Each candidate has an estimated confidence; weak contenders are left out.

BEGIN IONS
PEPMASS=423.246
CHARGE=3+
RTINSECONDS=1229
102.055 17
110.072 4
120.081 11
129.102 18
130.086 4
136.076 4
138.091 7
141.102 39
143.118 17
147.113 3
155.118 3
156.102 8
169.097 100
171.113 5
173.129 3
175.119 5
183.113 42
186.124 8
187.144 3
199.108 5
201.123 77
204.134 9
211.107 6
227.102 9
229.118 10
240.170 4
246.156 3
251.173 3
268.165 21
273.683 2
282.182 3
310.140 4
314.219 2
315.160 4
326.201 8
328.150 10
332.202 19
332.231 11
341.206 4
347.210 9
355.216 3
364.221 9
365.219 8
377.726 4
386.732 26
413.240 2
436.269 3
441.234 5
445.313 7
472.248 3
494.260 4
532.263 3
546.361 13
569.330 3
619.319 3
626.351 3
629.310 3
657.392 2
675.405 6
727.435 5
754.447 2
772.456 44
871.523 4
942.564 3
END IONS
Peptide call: EVPAVPETLK(+57.02)K, probability 75%; or something unlisted, probability 25%
Measured neutral mass: 1266.716 Da
Labelled peaks: a1 = 102.055; y1-18 = 129.102; y1-17 = 130.086; y1 = 147.113; a2 = 201.123; b2-18 = 211.107; b2 = 229.118; VPA internal = 268.165; y4^2 = 273.683; PET-18 internal = 310.140; y2-18 = 314.219; PET internal = 328.150; y2 = 332.231; y9^3 = 347.210; PAVP internal = 365.219; y6-18^2 = 377.726; y6^2 = 386.732; y7^2 = 436.269; PETL internal = 441.234; y3 = 445.313; PAVPE internal = 494.260; y4 = 546.361; PETLK(+57.02) internal = 626.351; y5-18 = 657.392; y5 = 675.405; y6-18 = 754.447; y6 = 772.456; y7 = 871.523; y8 = 942.564

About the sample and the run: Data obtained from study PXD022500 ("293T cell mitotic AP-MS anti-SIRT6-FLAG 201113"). Species of origin: Homo sapiens. Experimental condition: strain: HEK293T; material: cells; treatment: paclitaxel (mitotic arrest); time: mitosis; medium: DMEM with 10% fetal bovine serum; extract: anti-FLAG immunoprecipitation, in-gel digest. Proteolytic enzyme: trypsin. Instrument: Q Exactive HF (fragmentation by HCD).